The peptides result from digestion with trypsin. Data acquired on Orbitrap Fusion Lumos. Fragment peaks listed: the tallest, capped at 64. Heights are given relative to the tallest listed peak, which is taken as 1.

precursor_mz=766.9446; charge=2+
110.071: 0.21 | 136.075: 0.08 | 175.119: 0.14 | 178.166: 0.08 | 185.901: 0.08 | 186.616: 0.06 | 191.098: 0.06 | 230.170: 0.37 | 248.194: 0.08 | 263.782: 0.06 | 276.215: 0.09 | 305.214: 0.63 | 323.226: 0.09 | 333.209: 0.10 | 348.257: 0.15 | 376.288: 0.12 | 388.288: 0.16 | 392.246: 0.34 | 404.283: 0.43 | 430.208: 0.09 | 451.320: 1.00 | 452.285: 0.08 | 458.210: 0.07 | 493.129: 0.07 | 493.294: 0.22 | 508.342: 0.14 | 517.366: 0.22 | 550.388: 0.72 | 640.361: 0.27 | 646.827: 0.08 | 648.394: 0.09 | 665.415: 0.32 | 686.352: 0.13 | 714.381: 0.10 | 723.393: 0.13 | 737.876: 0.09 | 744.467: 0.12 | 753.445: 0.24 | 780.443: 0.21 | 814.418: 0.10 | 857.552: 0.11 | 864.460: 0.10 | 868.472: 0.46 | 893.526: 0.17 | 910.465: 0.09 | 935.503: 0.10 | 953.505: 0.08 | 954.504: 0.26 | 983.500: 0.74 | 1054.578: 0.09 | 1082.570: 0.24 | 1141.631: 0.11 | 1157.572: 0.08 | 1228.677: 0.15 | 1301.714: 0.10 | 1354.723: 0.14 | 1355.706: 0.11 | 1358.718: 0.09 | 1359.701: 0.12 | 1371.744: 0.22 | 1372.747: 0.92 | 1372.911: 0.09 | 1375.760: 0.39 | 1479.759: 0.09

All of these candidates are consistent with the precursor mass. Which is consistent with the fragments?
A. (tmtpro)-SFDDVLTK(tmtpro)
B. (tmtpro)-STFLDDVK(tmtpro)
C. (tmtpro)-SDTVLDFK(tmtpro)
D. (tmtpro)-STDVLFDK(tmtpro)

B: (tmtpro)-STFLDDVK(tmtpro). How many b and y ions match? 4 for A, 13 for B, 5 for C and 5 for D.

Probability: 99%
Marked peaks:
305.214: cleaved tag
392.246: b1
451.320: y1
493.294: b2
550.388: y2
640.361: b3
648.394: y3-NH3
665.415: y3
753.445: b4
780.443: y4
868.472: b5
893.526: y5
983.500: b6
1054.578: a7
1082.570: b7
1141.631: y7